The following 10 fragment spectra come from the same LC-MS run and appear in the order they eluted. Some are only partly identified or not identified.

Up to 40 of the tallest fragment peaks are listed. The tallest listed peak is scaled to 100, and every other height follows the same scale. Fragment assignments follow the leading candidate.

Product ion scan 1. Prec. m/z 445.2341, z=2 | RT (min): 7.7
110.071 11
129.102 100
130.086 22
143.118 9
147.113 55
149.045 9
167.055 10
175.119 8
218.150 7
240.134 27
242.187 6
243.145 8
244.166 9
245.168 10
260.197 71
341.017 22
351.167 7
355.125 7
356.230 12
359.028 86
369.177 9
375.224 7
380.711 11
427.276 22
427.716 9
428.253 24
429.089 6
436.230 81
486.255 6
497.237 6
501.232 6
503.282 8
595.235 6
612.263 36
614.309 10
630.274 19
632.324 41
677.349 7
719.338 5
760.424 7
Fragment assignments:
ion	m/z
y1 +K	147.113
y2 +I	260.197
y3 +D	375.224
y4 +Q	503.282
y5 +E	632.324
y6 +K	760.424
y6++	380.711
b5	630.274
y1-H2O	129.102
y1-NH3	130.086
y2-H2O	242.187
y4-NH3	486.255
y5-H2O	614.309
b2-H2O	240.134
b3-H2O	369.177
b4-H2O	497.237
b5-H2O	612.263
precursor-H2O++	436.230
int KEQD	501.232
Match: EKEQDIK (0.99)
Calculated monoisotopic mass: 888.4553 Da
Precursor mass error: -1.8 ppm
Protein match: mannose-1-phosphate guanylyltransferase (Celly_2076, F0REC2)
Species: Cellulophaga lytica
Order not fixed by the main ion series: none

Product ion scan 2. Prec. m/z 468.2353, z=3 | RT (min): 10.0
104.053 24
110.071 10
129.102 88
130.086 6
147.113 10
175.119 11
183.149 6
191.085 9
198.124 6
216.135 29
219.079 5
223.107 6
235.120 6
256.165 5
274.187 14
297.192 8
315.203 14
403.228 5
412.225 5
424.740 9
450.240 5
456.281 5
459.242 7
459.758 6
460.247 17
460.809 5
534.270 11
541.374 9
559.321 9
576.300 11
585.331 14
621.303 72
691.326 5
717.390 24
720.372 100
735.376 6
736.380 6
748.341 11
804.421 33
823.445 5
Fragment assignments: none made
Match: no peptide assigned
Some peaks fit a peptide that may have been co-isolated: SKVSMEVR (2+, m/z 468.25): y1 175.119, b2 216.135, y2 274.187, b3 315.203, y3 403.228, y4 534.270, y5 621.303, y6 720.372

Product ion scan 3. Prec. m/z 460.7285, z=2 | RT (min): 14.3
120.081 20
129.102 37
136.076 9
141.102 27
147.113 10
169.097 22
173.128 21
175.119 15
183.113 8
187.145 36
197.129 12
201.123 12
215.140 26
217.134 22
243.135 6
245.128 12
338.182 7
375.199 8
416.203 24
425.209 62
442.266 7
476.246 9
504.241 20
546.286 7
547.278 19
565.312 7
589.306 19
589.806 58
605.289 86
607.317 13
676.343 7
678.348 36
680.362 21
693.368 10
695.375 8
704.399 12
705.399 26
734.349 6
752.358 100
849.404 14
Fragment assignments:
ion	m/z
y1 +R	175.119
y4 +EAT	476.246
y5 +A	547.278
b2 +EL	243.135
a2	215.140
Match: ELMAEATR (0.65)

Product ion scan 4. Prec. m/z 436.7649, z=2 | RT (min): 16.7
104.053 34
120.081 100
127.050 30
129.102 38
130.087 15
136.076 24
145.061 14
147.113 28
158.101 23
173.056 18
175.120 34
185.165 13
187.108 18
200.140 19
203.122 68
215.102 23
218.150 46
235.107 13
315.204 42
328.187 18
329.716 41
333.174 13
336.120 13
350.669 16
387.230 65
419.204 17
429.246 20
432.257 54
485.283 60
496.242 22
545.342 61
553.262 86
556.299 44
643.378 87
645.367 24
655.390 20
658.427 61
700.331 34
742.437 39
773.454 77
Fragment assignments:
ion	m/z
y1 +K	147.113
y2 +A	218.150
y5 +KAQ	545.342
y6 +L	658.427
y6++	329.716
b2 +DV	215.102
b3 +L	328.187
y1-H2O	129.102
y1-NH3	130.087
y2-H2O	200.140
a2	187.108
Match: DVLKAQAK (0.50)
Likely interfering peptide: GDFGYDAK (2+, m/z 436.69): b2 173.056, y3 333.174, y4 496.242, y5 553.262, y6 700.331

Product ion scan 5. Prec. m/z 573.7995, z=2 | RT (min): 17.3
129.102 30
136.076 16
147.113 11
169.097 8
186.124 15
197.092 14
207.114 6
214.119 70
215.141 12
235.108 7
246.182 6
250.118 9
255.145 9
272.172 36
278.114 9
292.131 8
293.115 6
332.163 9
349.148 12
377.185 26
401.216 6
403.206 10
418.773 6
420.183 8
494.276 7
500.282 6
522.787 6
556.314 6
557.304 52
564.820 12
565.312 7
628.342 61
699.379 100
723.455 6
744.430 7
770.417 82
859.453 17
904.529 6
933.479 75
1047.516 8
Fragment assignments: none made
Match: none found

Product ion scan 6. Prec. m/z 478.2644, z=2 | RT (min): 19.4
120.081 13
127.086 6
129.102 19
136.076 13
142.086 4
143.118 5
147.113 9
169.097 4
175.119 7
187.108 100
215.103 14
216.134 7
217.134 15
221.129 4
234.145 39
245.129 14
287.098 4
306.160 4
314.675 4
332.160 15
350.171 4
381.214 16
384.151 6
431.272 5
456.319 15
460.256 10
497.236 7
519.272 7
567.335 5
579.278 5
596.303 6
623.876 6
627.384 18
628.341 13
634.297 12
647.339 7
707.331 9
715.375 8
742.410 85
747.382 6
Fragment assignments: none made
Match: no peptide assigned

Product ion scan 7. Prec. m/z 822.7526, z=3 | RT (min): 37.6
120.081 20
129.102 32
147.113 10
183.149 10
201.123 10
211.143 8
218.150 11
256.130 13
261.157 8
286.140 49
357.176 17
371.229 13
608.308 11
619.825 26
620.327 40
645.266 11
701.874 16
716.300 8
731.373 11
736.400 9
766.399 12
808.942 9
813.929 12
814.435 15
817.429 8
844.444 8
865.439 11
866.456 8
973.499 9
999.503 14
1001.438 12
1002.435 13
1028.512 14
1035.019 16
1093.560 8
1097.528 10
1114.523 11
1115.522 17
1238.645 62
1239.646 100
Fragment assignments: none made
Match: no reliable match

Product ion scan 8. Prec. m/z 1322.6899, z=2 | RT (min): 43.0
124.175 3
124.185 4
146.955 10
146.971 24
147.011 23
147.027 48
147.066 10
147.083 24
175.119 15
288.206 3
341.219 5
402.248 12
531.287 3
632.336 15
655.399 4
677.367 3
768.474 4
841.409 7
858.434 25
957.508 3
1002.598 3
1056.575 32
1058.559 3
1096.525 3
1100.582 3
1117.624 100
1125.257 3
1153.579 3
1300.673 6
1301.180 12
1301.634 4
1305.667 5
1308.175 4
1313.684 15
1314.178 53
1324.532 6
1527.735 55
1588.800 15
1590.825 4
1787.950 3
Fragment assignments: none made
Match: no peptide assigned

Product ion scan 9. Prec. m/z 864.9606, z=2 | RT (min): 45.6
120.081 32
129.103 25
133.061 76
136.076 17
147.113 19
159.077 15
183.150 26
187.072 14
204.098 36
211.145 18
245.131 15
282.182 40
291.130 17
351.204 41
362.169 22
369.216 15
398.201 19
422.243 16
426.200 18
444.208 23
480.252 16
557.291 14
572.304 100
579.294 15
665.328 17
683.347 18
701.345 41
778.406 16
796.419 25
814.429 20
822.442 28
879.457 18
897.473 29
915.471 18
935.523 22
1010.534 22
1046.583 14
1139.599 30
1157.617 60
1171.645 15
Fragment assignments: none made
Match: unassigned

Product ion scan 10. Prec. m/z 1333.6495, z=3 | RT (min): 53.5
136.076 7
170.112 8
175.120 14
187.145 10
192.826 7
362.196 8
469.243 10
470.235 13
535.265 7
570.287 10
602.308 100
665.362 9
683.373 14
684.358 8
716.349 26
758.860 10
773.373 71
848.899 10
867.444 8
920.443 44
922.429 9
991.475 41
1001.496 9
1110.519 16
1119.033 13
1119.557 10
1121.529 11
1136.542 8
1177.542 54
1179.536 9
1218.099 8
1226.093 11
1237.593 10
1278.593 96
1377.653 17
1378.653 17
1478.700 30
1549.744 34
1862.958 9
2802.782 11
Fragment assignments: none made
Match: no confident match

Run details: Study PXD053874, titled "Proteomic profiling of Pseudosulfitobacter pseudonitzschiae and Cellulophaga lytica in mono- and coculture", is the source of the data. Organisms in this study: Cellulophaga lytica and Pseudosulfitobacter pseudonitzschiae. Sample conditions: material: cells from agar colonies; medium: RMAR agar (1.2% agar). Proteins were digested with trypsin. MS2 spectra: HCD, acquired on Orbitrap Exploris 480.